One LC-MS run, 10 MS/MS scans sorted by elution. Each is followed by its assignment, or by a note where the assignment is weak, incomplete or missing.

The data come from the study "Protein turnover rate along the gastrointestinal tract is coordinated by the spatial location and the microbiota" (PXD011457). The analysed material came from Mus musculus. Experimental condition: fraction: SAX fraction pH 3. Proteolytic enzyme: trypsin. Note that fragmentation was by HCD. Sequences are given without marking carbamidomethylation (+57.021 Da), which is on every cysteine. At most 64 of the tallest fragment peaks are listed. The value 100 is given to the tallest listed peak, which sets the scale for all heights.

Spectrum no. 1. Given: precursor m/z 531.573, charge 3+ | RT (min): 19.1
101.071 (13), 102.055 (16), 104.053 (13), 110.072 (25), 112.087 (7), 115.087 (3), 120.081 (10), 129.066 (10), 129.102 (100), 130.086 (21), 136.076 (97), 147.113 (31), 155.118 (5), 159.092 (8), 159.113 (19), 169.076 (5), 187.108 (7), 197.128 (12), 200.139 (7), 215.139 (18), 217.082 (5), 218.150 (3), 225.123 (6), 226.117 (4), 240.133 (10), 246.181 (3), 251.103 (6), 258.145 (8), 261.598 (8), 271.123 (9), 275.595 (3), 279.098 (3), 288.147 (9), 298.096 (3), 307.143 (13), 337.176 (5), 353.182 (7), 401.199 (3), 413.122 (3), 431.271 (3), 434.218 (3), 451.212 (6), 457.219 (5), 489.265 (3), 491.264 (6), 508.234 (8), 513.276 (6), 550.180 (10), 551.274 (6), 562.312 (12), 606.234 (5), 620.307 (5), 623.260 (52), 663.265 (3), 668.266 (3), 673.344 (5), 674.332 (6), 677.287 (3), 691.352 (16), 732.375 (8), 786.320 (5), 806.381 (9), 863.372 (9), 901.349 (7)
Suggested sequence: RMYGDYDEMRQK with an M+1 precursor (high, 99%)
Ions assigned:
101.071 13 Q immonium
102.055 16 E immonium
104.053 13 M immonium
110.072 25 unassigned
112.087 7 R-NH3 immonium
115.087 3 unassigned
120.081 10 unassigned
129.066 10 unassigned
129.102 100 y1-H2O
130.086 21 y1-NH3
136.076 97 Y immonium
147.113 31 y1
155.118 5 unassigned
159.092 8 unassigned
159.113 19 unassigned
169.076 5 unassigned
187.108 7 unassigned
197.128 12 unassigned
200.139 7 unassigned
215.139 18 unassigned
217.082 5 unassigned
218.150 3 unassigned
225.123 6 unassigned
226.117 4 unassigned
240.133 10 unassigned
246.181 3 unassigned
251.103 6 int DY-CO
258.145 8 y2-NH3
261.598 8 unassigned
271.123 9 b2-NH3
275.595 3 unassigned
279.098 3 int DY
288.147 9 b2
298.096 3 unassigned
307.143 13 unassigned
337.176 5 y5-H2O 2+
353.182 7 unassigned
401.199 3 unassigned
413.122 3 unassigned
431.271 3 y3
434.218 3 unassigned
451.212 6 b3
457.219 5 unassigned
489.265 3 unassigned
491.264 6 unassigned
508.234 8 b4
513.276 6 unassigned
550.180 10 unassigned
551.274 6 unassigned
562.312 12 y4
606.234 5 b5-NH3
620.307 5 unassigned
623.260 52 b5
663.265 3 unassigned
668.266 3 unassigned
673.344 5 y5-H2O
674.332 6 y5-NH3
677.287 3 unassigned
691.352 16 y5
732.375 8 unassigned
786.320 5 b6
806.381 9 y6
863.372 9 unassigned
901.349 7 b7

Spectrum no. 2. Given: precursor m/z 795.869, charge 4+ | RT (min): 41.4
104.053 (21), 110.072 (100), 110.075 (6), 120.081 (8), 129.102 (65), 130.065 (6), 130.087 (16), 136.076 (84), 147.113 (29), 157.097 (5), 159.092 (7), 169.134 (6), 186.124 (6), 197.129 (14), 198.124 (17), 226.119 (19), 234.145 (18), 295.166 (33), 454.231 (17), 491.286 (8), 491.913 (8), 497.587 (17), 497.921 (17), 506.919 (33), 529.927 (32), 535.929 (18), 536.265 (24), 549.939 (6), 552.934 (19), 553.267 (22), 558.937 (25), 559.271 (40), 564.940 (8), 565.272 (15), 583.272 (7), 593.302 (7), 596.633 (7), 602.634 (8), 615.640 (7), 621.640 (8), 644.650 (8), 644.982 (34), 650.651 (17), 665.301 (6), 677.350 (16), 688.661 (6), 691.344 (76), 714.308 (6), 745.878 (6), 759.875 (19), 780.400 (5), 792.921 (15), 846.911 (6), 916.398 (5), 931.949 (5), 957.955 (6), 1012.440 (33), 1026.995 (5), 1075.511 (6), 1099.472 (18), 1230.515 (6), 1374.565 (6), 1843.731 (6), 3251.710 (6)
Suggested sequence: SRTSTARSYIGSNHSSLGSMSPSNMEGYSK with an M+1 precursor (fairly high, 90%)
Ions assigned:
104.053 21 M immonium
110.072 100 H immonium
110.075 6 unassigned
120.081 8 unassigned
129.102 65 y1-H2O
130.065 6 unassigned
130.087 16 y1-NH3
136.076 84 Y immonium
147.113 29 y1
157.097 5 unassigned
159.092 7 unassigned
169.134 6 unassigned
186.124 6 unassigned
197.129 14 unassigned
198.124 17 unassigned
226.119 19 unassigned
234.145 18 y2
295.166 33 unassigned
454.231 17 y4
491.286 8 unassigned
491.913 8 unassigned
497.587 17 unassigned
497.921 17 unassigned
506.919 33 b14 3+
529.927 32 unassigned
535.929 18 b15 3+
536.265 24 b15 3+ iso1
549.939 6 unassigned
552.934 19 unassigned
553.267 22 unassigned
558.937 25 unassigned
559.271 40 unassigned
564.940 8 b16 3+
565.272 15 b16 3+ iso1
583.272 7 y5
593.302 7 unassigned
596.633 7 unassigned
602.634 8 b17 3+
615.640 7 unassigned
621.640 8 b18 3+
644.650 8 unassigned
644.982 34 unassigned
650.651 17 b19 3+
665.301 6 unassigned
677.350 16 unassigned
688.661 6 unassigned
691.344 76 b13 2+
714.308 6 y6
745.878 6 unassigned
759.875 19 b14 2+
780.400 5 unassigned
792.921 15 unassigned
846.911 6 b16 2+
916.398 5 unassigned
931.949 5 b18 2+
957.955 6 unassigned
1012.440 33 y9
1026.995 5 unassigned
1075.511 6 b21-H2O 2+
1099.472 18 y10
1230.515 6 y11
1374.565 6 y13
1843.731 6 unassigned
3251.710 6 unassigned

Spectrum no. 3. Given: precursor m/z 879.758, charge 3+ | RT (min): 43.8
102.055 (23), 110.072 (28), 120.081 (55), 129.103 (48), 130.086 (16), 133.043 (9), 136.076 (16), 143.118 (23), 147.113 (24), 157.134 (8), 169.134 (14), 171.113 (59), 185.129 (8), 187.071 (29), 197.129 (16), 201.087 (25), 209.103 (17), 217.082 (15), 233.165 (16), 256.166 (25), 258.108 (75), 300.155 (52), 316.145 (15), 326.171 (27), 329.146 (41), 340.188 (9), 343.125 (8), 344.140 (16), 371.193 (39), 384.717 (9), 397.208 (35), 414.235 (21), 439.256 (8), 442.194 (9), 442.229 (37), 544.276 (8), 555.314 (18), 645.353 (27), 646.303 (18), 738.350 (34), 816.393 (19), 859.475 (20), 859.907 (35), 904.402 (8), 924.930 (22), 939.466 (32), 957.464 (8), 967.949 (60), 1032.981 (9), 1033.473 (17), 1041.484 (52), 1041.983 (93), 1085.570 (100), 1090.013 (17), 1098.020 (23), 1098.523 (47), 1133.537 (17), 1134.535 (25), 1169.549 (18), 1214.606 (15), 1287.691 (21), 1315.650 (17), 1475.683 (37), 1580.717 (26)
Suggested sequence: LGEAALFSESGVCTEPEERGQGGKK with an M+1 precursor (high, 99%)
Ions assigned:
102.055 23 E immonium
110.072 28 unassigned
120.081 55 F immonium
129.103 48 y1-H2O
130.086 16 y1-NH3
133.043 9 C(cam) immonium
136.076 16 unassigned
143.118 23 a2
147.113 24 y1
157.134 8 int AL-CO
169.134 14 unassigned
171.113 59 b2
185.129 8 int AL
187.071 29 int GE
197.129 16 unassigned
201.087 25 int EA
209.103 17 unassigned
217.082 15 int SE
233.165 16 unassigned
256.166 25 int AAL
258.108 75 int GEA
300.155 52 b3
316.145 15 unassigned
326.171 27 unassigned
329.146 41 int GEAA
340.188 9 unassigned
343.125 8 unassigned
344.140 16 unassigned
371.193 39 b4
384.717 9 unassigned
397.208 35 unassigned
414.235 21 a5
439.256 8 unassigned
442.194 9 unassigned
442.229 37 b5
544.276 8 unassigned
555.314 18 b6
645.353 27 unassigned
646.303 18 unassigned
738.350 34 y13 2+
816.393 19 y15 2+
859.475 20 y8
859.907 35 y16 2+
904.402 8 unassigned
924.930 22 unassigned
939.466 32 unassigned
957.464 8 unassigned
967.949 60 y18 2+
1032.981 9 unassigned
1033.473 17 unassigned
1041.484 52 y19 2+
1041.983 93 y19 2+ iso1
1085.570 100 y10
1090.013 17 unassigned
1098.020 23 y20 2+
1098.523 47 y20 2+ iso1
1133.537 17 y21 2+
1134.535 25 unassigned
1169.549 18 unassigned
1214.606 15 y11
1287.691 21 unassigned
1315.650 17 y12
1475.683 37 y13
1580.717 26 unassigned

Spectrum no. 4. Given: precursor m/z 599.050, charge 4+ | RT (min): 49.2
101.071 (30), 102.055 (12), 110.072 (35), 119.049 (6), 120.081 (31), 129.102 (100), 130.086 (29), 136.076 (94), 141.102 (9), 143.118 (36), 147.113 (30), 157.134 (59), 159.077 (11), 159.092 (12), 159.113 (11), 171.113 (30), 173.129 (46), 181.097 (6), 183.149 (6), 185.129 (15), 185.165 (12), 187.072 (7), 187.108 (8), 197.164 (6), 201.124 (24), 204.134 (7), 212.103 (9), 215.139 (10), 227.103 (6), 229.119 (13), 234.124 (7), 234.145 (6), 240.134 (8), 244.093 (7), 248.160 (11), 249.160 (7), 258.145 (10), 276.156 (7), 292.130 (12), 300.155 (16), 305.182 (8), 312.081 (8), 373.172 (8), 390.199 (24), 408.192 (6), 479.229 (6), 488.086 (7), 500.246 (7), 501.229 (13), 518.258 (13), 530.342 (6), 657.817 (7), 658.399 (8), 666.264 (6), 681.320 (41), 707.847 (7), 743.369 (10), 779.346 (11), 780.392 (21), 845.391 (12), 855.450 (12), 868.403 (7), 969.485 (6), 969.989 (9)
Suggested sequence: VAIDLGYRHIDCAQVYQNEK with an M+1 precursor (fairly high, 90%)
Ions assigned:
101.071 30 Q immonium
102.055 12 E immonium
110.072 35 H immonium
119.049 6 unassigned
120.081 31 unassigned
129.102 100 y1-H2O
130.086 29 y1-NH3
136.076 94 Y immonium
141.102 9 unassigned
143.118 36 a2
147.113 30 y1
157.134 59 unassigned
159.077 11 unassigned
159.092 12 unassigned
159.113 11 unassigned
171.113 30 b2
173.129 46 unassigned
181.097 6 unassigned
183.149 6 unassigned
185.129 15 unassigned
185.165 12 unassigned
187.072 7 unassigned
187.108 8 unassigned
197.164 6 unassigned
201.124 24 unassigned
204.134 7 unassigned
212.103 9 unassigned
215.139 10 unassigned
227.103 6 unassigned
229.119 13 unassigned
234.124 7 unassigned
234.145 6 unassigned
240.134 8 unassigned
244.093 7 unassigned
248.160 11 unassigned
249.160 7 unassigned
258.145 10 y2-H2O
276.156 7 y2
292.130 12 unassigned
300.155 16 int AID
305.182 8 unassigned
312.081 8 unassigned
373.172 8 y3-NH3
390.199 24 y3
408.192 6 unassigned
479.229 6 unassigned
488.086 7 unassigned
500.246 7 y4-H2O
501.229 13 y4-NH3
518.258 13 y4
530.342 6 unassigned
657.817 7 unassigned
658.399 8 unassigned
666.264 6 unassigned
681.320 41 y5
707.847 7 unassigned
743.369 10 unassigned
779.346 11 unassigned
780.392 21 y6
845.391 12 unassigned
855.450 12 unassigned
868.403 7 unassigned
969.485 6 unassigned
969.989 9 unassigned

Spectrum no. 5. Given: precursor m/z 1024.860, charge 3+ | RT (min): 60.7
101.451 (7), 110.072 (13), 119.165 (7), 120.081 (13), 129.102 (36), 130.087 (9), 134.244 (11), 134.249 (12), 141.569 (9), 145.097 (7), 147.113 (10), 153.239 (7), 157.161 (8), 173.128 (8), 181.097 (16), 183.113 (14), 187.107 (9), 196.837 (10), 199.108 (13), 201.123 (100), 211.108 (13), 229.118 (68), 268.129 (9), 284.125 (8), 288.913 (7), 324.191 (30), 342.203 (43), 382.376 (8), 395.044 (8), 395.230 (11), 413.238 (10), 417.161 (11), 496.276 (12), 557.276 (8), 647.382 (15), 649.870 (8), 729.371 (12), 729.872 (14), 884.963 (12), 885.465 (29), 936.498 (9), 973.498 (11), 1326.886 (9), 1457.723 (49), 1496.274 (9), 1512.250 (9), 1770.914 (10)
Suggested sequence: EVIATEDVASLSSPTLPSSSLSHDRAVSSK with an M+2 precursor (low, 60%)
Ions assigned:
101.451 7 unassigned
110.072 13 H immonium
119.165 7 unassigned
120.081 13 unassigned
129.102 36 y1-H2O
130.087 9 y1-NH3
134.244 11 unassigned
134.249 12 unassigned
141.569 9 unassigned
145.097 7 unassigned
147.113 10 y1
153.239 7 unassigned
157.161 8 unassigned
173.128 8 unassigned
181.097 16 int PT-H2O
183.113 14 unassigned
187.107 9 int VS
196.837 10 unassigned
199.108 13 int PT
201.123 100 a2
211.108 13 b2-H2O
229.118 68 b2
268.129 9 unassigned
284.125 8 unassigned
288.913 7 unassigned
324.191 30 y6 2+
342.203 43 b3
382.376 8 unassigned
395.044 8 unassigned
395.230 11 b4-H2O
413.238 10 b4
417.161 11 int ATED
496.276 12 b5-H2O
557.276 8 unassigned
647.382 15 y6
649.870 8 unassigned
729.371 12 y14 2+
729.872 14 y14 2+ iso1
884.963 12 y17 2+
885.465 29 y17 2+ iso1
936.498 9 unassigned
973.498 11 unassigned
1326.886 9 unassigned
1457.723 49 y14
1496.274 9 unassigned
1512.250 9 unassigned
1770.914 10 unassigned

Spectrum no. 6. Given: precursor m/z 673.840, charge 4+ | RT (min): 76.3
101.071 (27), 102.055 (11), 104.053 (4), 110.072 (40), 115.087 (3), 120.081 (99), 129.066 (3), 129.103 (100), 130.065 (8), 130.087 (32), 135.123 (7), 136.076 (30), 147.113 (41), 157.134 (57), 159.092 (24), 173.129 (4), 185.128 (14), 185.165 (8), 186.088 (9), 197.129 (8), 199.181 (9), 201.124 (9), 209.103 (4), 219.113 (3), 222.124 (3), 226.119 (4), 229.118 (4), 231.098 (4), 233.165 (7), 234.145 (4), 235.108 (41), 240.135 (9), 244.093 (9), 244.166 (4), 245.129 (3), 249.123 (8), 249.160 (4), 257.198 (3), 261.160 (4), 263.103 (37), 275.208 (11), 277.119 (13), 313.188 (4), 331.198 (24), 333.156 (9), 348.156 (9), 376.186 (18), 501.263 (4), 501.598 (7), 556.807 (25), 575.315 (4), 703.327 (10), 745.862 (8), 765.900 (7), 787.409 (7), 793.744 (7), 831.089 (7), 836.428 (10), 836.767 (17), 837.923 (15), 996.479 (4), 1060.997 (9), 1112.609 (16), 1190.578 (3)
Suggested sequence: unidentified

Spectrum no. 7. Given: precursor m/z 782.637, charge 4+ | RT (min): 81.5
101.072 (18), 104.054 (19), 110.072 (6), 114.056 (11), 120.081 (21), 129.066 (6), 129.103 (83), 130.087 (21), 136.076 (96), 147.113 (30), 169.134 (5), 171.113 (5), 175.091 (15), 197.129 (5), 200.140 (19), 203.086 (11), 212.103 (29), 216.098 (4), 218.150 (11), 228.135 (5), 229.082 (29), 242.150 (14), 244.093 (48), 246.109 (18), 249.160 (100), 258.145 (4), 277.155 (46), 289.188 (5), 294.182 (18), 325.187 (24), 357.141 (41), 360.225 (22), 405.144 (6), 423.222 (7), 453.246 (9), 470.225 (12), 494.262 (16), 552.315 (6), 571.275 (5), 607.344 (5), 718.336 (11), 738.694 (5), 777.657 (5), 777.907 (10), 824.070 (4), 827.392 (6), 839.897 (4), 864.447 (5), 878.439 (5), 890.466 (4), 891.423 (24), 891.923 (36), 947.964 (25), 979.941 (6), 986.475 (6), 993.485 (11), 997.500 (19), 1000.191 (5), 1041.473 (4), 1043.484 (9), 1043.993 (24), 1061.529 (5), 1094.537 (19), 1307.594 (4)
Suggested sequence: YLMASDPNLQVLGAAYIQHRCYSDAAAK with an M+1 precursor (fairly high, 90%)
Ions assigned:
101.072 18 Q immonium
104.054 19 M immonium
110.072 6 H immonium
114.056 11 unassigned
120.081 21 unassigned
129.066 6 unassigned
129.103 83 y1-H2O
130.087 21 y1-NH3
136.076 96 Y immonium
147.113 30 y1
169.134 5 unassigned
171.113 5 unassigned
175.091 15 unassigned
197.129 5 unassigned
200.140 19 y2-H2O
203.086 11 unassigned
212.103 29 unassigned
216.098 4 unassigned
218.150 11 y2
228.135 5 unassigned
229.082 29 unassigned
242.150 14 int LGA
244.093 48 unassigned
246.109 18 unassigned
249.160 100 a2
258.145 4 unassigned
277.155 46 b2
289.188 5 y3
294.182 18 unassigned
325.187 24 int PNL
357.141 41 unassigned
360.225 22 y4
405.144 6 int MASD
423.222 7 unassigned
453.246 9 int PNLQ
470.225 12 unassigned
494.262 16 unassigned
552.315 6 int PNLQV
571.275 5 unassigned
607.344 5 unassigned
718.336 11 unassigned
738.694 5 unassigned
777.657 5 unassigned
777.907 10 unassigned
824.070 4 unassigned
827.392 6 y14 2+
839.897 4 unassigned
864.447 5 unassigned
878.439 5 unassigned
890.466 4 unassigned
891.423 24 y16 2+
891.923 36 y16 2+ iso1
947.964 25 y17 2+
979.941 6 unassigned
986.475 6 unassigned
993.485 11 unassigned
997.500 19 y18 2+
1000.191 5 unassigned
1041.473 4 y9
1043.484 9 unassigned
1043.993 24 unassigned
1061.529 5 y19 2+
1094.537 19 unassigned
1307.594 4 unassigned

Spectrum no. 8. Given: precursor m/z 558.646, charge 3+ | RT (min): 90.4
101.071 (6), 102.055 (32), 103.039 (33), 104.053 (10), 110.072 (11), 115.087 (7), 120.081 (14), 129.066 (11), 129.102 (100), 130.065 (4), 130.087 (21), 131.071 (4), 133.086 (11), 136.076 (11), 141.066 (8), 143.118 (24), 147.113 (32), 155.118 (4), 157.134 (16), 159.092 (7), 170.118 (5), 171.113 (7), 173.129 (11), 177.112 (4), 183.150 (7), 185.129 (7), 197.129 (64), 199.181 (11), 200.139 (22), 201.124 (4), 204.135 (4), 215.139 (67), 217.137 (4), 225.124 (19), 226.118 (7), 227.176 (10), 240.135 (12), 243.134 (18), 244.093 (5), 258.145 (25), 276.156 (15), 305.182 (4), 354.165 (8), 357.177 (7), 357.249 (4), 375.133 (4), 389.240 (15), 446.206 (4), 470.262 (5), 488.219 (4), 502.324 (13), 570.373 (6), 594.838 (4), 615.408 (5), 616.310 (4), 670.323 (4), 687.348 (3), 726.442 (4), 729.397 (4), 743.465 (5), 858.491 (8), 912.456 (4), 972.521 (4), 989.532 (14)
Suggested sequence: ELEIAKMDQLLLEK with an M+1 precursor (high, 99%)
Ions assigned:
101.071 6 Q immonium
102.055 32 a1
103.039 33 unassigned
104.053 10 M immonium
110.072 11 unassigned
115.087 7 unassigned
120.081 14 unassigned
129.066 11 unassigned
129.102 100 y1-H2O
130.065 4 unassigned
130.087 21 y1-NH3
131.071 4 unassigned
133.086 11 unassigned
136.076 11 unassigned
141.066 8 unassigned
143.118 24 unassigned
147.113 32 y1
155.118 4 unassigned
157.134 16 unassigned
159.092 7 unassigned
170.118 5 unassigned
171.113 7 unassigned
173.129 11 unassigned
177.112 4 unassigned
183.150 7 unassigned
185.129 7 unassigned
197.129 64 unassigned
199.181 11 unassigned
200.139 22 unassigned
201.124 4 unassigned
204.135 4 unassigned
215.139 67 a2
217.137 4 unassigned
225.124 19 b2-H2O
226.118 7 unassigned
227.176 10 unassigned
240.135 12 unassigned
243.134 18 b2
244.093 5 unassigned
258.145 25 y2-H2O
276.156 15 y2
305.182 4 unassigned
354.165 8 b3-H2O
357.177 7 int DQL
357.249 4 unassigned
375.133 4 int MDQ
389.240 15 y3
446.206 4 int AKMD
470.262 5 int DQLL
488.219 4 int MDQL
502.324 13 y4
570.373 6 unassigned
594.838 4 y10 2+
615.408 5 y5
616.310 4 unassigned
670.323 4 unassigned
687.348 3 unassigned
726.442 4 y6-NH3
729.397 4 unassigned
743.465 5 y6
858.491 8 y7
912.456 4 b8-H2O
972.521 4 unassigned
989.532 14 y8

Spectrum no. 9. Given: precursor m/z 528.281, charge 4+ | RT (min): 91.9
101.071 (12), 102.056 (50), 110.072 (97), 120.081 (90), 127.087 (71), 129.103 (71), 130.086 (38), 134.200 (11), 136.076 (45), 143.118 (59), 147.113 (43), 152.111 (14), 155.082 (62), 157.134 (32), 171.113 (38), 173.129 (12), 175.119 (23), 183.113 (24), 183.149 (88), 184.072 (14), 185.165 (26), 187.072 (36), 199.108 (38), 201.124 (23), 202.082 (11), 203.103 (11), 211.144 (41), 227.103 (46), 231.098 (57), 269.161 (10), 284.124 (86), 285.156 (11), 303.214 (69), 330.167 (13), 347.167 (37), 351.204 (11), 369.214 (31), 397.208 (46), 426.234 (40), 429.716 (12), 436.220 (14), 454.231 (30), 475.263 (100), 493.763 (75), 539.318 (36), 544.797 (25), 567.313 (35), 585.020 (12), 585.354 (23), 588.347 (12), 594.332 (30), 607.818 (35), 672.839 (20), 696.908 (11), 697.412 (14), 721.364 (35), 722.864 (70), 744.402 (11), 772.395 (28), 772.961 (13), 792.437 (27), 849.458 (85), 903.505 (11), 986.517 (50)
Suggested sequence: IGPEGLVTEVEHGGFLGN(+0.98)RK (fairly high, 95%)
Ions assigned:
101.071 12 unassigned
102.056 50 E immonium
110.072 97 H immonium
120.081 90 F immonium
127.087 71 int GP-CO
129.103 71 y1-H2O
130.086 38 y1-NH3
134.200 11 unassigned
136.076 45 unassigned
143.118 59 a2
147.113 43 y1
152.111 14 y2 2+
155.082 62 int GP
157.134 32 unassigned
171.113 38 b2
173.129 12 int VT-CO
175.119 23 unassigned
183.113 24 int VT-H2O
183.149 88 unassigned
184.072 14 unassigned
185.165 26 unassigned
187.072 36 int EG
199.108 38 int PE-CO
201.124 23 int VT
202.082 11 unassigned
203.103 11 int TE-CO
211.144 41 unassigned
227.103 46 int PE
231.098 57 int TE
269.161 10 unassigned
284.124 86 int GPE
285.156 11 unassigned
303.214 69 y2
330.167 13 int VTE
347.167 37 unassigned
351.204 11 unassigned
369.214 31 a4
397.208 46 b4
426.234 40 a5
429.716 12 unassigned
436.220 14 b5-H2O
454.231 30 b5
475.263 100 y4
493.763 75 y9 2+
539.318 36 a6
544.797 25 unassigned
567.313 35 b6
585.020 12 unassigned
585.354 23 unassigned
588.347 12 y5
594.332 30 unassigned
607.818 35 y11 2+
672.839 20 unassigned
696.908 11 unassigned
697.412 14 unassigned
721.364 35 unassigned
722.864 70 y13 2+
744.402 11 unassigned
772.395 28 y14 2+
772.961 13 unassigned
792.437 27 y7
849.458 85 y8
903.505 11 unassigned
986.517 50 y9

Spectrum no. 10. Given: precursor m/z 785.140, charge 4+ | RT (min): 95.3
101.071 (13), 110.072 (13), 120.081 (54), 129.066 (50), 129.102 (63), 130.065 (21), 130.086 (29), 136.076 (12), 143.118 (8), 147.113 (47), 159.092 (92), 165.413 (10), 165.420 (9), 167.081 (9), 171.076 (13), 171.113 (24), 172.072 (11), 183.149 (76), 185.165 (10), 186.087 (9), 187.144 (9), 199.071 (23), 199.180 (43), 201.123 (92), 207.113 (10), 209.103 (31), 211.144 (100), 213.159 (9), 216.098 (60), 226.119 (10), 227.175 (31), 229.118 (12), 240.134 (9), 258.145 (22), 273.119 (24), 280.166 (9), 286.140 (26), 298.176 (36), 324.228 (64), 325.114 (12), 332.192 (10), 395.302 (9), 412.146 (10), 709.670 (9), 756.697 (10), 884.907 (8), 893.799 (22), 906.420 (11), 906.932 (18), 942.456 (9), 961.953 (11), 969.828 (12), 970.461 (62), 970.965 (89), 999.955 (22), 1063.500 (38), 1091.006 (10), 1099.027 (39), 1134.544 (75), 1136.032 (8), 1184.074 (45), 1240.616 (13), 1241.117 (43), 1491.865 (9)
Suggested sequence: TNGSSPLLVAAWGACTLTRECNRQAFQK with an M+1 precursor (fairly high, 90%)
Ions assigned:
101.071 13 Q immonium
110.072 13 unassigned
120.081 54 F immonium
129.066 50 unassigned
129.102 63 y1-H2O
130.065 21 unassigned
130.086 29 y1-NH3
136.076 12 unassigned
143.118 8 unassigned
147.113 47 y1
159.092 92 W immonium
165.413 10 unassigned
165.420 9 unassigned
167.081 9 unassigned
171.076 13 unassigned
171.113 24 unassigned
172.072 11 unassigned
183.149 76 unassigned
185.165 10 unassigned
186.087 9 unassigned
187.144 9 unassigned
199.071 23 b2-NH3
199.180 43 unassigned
201.123 92 unassigned
207.113 10 unassigned
209.103 31 unassigned
211.144 100 unassigned
213.159 9 unassigned
216.098 60 b2
226.119 10 unassigned
227.175 31 unassigned
229.118 12 unassigned
240.134 9 unassigned
258.145 22 y2-NH3
273.119 24 b3
280.166 9 int SPL-H2O
286.140 26 unassigned
298.176 36 int SPL
324.228 64 int PLL
325.114 12 unassigned
332.192 10 unassigned
395.302 9 unassigned
412.146 10 unassigned
709.670 9 unassigned
756.697 10 y19 3+
884.907 8 unassigned
893.799 22 unassigned
906.420 11 unassigned
906.932 18 unassigned
942.456 9 unassigned
961.953 11 y16-NH3 2+
969.828 12 unassigned
970.461 62 y16 2+
970.965 89 y16 2+ iso1
999.955 22 unassigned
1063.500 38 y17 2+
1091.006 10 unassigned
1099.027 39 y18 2+
1134.544 75 y19 2+
1136.032 8 unassigned
1184.074 45 y20 2+
1240.616 13 y21 2+
1241.117 43 y21 2+ iso1
1491.865 9 unassigned